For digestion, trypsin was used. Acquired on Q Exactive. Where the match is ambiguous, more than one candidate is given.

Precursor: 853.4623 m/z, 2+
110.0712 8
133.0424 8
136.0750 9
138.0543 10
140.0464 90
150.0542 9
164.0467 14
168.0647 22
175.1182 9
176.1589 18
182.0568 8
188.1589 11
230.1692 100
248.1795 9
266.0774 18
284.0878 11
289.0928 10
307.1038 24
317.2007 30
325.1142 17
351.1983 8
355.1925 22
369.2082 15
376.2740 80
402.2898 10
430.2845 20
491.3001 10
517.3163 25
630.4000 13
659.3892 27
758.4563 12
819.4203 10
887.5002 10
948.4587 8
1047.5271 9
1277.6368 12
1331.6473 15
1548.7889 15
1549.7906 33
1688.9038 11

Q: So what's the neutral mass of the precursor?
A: (m/z − 1.00728) × 2 = 1704.910 Da.

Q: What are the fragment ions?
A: [(376.2740, "y1"), (491.3001, "y2"), (659.3892, "y4"), (819.4203, "y5"), (948.4587, "y6"), (317.2007, "b1"), (430.2845, "b2"), (517.3163, "b3"), (630.4000, "b4"), (758.4563, "b5"), (887.5002, "b6"), (1047.5271, "b7"), (402.2898, "a2"), (133.0424, "imm C(cam)"), (230.1692, "whole tag")]

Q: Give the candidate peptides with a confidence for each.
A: (tmt)-SISLQEC(cam)PADK(tmt)
P(correct): 0.99

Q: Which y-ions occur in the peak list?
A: y1, y2, y4, y5 and y6.

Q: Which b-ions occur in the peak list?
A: b1, b2, b3, b4, b5, b6 and b7.

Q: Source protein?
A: ZP domain-containing protein (NEMVEDRAFT_v1g212811, A7SIJ8), residues 304 to 314.

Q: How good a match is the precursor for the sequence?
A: -1.3 ppm, based on a calculated m/z of 853.4634.